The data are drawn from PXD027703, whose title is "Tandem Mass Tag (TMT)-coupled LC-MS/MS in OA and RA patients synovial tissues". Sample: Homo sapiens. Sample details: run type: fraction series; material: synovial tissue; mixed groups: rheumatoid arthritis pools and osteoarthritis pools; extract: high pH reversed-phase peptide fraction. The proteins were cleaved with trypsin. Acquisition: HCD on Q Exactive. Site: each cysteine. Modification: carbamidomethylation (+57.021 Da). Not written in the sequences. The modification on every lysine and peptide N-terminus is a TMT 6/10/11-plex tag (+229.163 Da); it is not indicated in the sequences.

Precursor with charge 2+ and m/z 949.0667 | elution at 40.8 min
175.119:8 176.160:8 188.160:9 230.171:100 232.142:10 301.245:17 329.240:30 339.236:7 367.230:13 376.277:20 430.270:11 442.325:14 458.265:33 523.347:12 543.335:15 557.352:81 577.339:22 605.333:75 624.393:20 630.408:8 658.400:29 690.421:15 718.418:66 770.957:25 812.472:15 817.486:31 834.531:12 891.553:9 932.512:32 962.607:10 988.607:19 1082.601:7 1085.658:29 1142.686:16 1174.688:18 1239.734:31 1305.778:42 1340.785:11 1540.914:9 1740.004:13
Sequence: VLDTPGPPGPITFK
Estimated confidence: 0.99
Monoisotopic mass: 1896.1126 Da
Matched intensity: 51%
Bond coverage: 12 of 13
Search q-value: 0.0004
Peak assignments:
230.171  whole tag
301.245  a(1)
329.240  b(1)
376.277  y(1)
442.325  b(2)
523.347  y(2)
543.335  y(8)^2
557.352  b(3)
624.393  y(3)
630.408  a(4)
658.400  b(4)
812.472  b(6)
834.531  y(5)
891.553  y(6)
988.607  y(7)
1085.658  y(8)
1142.686  y(9)
1239.734  y(10)
1340.785  y(11)